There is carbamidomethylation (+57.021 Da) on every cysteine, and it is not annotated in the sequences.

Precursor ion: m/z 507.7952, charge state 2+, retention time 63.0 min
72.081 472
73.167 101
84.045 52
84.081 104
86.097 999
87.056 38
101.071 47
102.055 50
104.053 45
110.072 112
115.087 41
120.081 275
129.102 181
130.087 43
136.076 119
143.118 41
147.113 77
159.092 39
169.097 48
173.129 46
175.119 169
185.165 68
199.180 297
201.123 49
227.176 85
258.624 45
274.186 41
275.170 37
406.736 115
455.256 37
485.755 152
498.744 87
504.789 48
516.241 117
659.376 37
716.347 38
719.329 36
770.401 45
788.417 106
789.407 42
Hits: {"IIEGLDVQK": "98%"}
Elemental formula: C45H79N11O15
Theoretical neutral mass: 1013.5757 Da
Precursor mass error: +0.1 ppm
Matched intensity: 57%
Bonds covered: 4 of 8
Protein match: X-linked retinitis pigmentosa GTPase regulator (NEMVEDRAFT_v1g163041, A7RV05)
Protein's organism: Nematostella vectensis
Annotation: 72.081 (Imm-V) | 84.045 (Imm-E-18) | 84.081 (Imm-K-17) | 86.097 (Imm-L/I) | 101.071 (Imm-Q) | 102.055 (Imm-E) | 129.102 (y1-18) | 130.087 (y1-17) | 147.113 (y1) | 199.180 (a2) | 227.176 (b2) | 275.170 (y2) | 659.376 (y6) | 770.401 (y7-18) | 788.417 (y7)

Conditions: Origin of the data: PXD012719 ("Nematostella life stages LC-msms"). The sample was sourced from Nematostella vectensis. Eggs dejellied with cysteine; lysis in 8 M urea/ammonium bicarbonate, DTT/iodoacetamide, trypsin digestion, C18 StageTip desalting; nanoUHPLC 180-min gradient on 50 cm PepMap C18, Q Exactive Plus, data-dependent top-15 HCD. The proteins underwent trypsin digestion. Fragmentation was carried out by HCD.